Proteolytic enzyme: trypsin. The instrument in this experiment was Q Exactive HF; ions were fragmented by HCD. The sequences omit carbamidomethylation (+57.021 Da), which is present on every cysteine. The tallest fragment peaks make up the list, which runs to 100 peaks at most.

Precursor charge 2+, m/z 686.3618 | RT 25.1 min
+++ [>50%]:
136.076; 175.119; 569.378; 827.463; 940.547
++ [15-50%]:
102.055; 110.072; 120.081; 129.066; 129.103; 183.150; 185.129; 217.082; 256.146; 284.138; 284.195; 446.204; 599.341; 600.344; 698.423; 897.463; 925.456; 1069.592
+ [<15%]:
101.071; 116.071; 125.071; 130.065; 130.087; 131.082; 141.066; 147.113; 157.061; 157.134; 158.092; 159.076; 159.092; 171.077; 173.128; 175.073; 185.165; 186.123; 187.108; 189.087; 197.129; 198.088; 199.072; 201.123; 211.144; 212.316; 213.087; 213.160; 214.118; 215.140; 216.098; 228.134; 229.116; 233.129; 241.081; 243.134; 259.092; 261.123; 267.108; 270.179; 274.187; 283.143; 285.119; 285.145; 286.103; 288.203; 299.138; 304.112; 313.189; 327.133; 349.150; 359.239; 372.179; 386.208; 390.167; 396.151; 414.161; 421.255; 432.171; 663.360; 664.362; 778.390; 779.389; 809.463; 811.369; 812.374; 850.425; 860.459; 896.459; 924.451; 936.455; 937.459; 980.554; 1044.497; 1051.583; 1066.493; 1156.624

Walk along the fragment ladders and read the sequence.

The precursor at m/z 686.3618, charge 2+, has a neutral mass of 1370.709 Da.

The y ladder begins at 19.018 (water plus a proton) and is read from the C-terminus:
y1 175.119: +156.101 = R
y2 288.203: +113.084 = L/I
y3 359.239: +71.036 = A
y5 569.378: +210.139 = a gap, perhaps L/I + P
y6 698.423: +129.045 = E
y7 827.463: +129.040 = E
y8 940.547: +113.084 = L/I
y9 1069.592: +129.045 = E
y10 1156.624: +87.032 = S
From: last y ion; to: whole peptide (MH+); difference: 215.09 = a gap, perhaps N + T, or Q + S

Take a proton (1.007) as the start and read the b series from the N-terminus:
b? 129.066: +128.059 = a gap, perhaps Q, or A + G
b? 216.098: +87.032 = S
b? 432.171: +216.073 = a gap, perhaps D + T, or E + S

Partial sequence: [gap 128.059]SSELEE[gap 210.139]ALR. L stands for leucine or isoleucine, which have the same mass.

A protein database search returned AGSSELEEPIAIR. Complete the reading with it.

128.059: AG, 128.059 by calculation
210.139: PI, 210.137 by calculation
Whole peptide: calculated 1370.704 Da, measured 1370.709.

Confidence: 99%
Fragment annotation:
y1	175.119
y5	569.378
y7	827.463
y8	940.547
y6	698.423
imm. E	102.055
y9	1069.592
b2	129.066
b5-H2O	414.161
b3	216.098
y3	359.239
a2	101.071
y10	1156.624
internal SSE-H2O	286.103
b4-H2O	285.119
y2	288.203
internal ELE	372.179
b3-H2O	198.088
internal SSE	304.112
y1-NH3	158.092
b5	432.171
y9-H2O	1051.583